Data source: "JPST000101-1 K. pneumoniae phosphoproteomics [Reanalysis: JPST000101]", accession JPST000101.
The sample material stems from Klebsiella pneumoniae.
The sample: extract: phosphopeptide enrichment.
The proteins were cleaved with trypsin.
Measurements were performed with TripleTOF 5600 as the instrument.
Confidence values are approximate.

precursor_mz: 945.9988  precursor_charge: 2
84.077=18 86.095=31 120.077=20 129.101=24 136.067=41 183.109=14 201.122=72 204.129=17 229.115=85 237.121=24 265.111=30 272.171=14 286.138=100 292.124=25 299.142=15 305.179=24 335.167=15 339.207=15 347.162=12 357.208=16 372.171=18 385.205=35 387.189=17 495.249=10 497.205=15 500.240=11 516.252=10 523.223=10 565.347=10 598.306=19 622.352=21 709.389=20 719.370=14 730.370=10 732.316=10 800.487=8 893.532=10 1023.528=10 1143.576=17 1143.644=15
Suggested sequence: DIGVVTYYSLASGFLTGK, 0.90
Modifications: none
Precursor mass error: +2.9 ppm
Bonds covered: 8 of 17
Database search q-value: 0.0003
Precursor neutral mass: 1889.983 Da
Ion assignments:
84.077=18 [?] 86.095=31 [immonium L/I] 120.077=20 [immonium F] 129.101=24 [y1-H2O] 136.067=41 [?] 183.109=14 [?] 201.122=72 [a2] 204.129=17 [y2] 229.115=85 [b2] 237.121=24 [?] 265.111=30 [?] 272.171=14 [?] 286.138=100 [b3] 292.124=25 [?] 299.142=15 [?] 305.179=24 [y3] 335.167=15 [?] 339.207=15 [?] 347.162=12 [?] 357.208=16 [a4] 372.171=18 [?] 385.205=35 [b4] 387.189=17 [?] 495.249=10 [?] 497.205=15 [?] 500.240=11 [?] 516.252=10 [?] 523.223=10 [?] 565.347=10 [?] 598.306=19 [?] 622.352=21 [y6] 709.389=20 [y7] 719.370=14 [?] 730.370=10 [b7-H2O] 732.316=10 [?] 800.487=8 [?] 893.532=10 [?] 1023.528=10 [?] 1143.576=17 [y11] 1143.644=15 [?]